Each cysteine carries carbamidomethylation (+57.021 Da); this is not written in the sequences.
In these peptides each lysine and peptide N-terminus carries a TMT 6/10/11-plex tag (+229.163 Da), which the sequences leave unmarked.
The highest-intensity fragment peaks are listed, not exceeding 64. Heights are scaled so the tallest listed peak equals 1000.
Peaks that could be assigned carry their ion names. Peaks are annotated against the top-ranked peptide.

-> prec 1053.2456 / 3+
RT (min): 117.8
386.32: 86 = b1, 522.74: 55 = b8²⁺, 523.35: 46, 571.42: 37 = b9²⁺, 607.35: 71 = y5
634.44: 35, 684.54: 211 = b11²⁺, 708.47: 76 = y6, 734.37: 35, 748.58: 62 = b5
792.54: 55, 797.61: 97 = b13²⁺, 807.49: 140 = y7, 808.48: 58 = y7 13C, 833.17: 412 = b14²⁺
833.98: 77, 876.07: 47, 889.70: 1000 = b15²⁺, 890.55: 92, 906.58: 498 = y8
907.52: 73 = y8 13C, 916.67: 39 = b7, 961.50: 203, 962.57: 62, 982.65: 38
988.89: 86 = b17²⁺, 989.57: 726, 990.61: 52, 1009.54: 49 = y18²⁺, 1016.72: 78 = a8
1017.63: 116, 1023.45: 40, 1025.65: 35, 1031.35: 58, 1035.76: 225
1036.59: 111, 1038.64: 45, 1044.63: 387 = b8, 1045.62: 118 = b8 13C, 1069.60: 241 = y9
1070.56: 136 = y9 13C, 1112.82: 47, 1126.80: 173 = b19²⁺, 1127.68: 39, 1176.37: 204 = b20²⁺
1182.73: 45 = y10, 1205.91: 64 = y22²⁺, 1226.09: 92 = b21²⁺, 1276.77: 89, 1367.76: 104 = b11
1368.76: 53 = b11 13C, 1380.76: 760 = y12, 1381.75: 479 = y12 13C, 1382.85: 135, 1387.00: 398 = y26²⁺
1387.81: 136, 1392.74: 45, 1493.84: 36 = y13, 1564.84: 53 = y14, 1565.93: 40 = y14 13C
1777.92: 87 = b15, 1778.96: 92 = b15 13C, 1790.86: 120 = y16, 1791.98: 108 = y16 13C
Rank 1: RPPPAPAQPPEPEALPTIYVVTPTYAR (confidence 99%)
Modifications: only the fixed ones; Molecular formula: C144[13C]4H230N35[15N]O40; Calculated mass: 3156.7175 Da; Intensity explained: 73%; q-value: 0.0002; Organism: Homo sapiens; Residues whose order the peaks leave open: P2-A5, P6-A7, P10-E11, P12-E13, P16-T17, P23-R27

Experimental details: Taxonomy: Homo sapiens. Protein digestion was performed with trypsin. Measured on Orbitrap Fusion Lumos (CID). Fragments were measured at unit resolution, so match them within 0.5 m/z.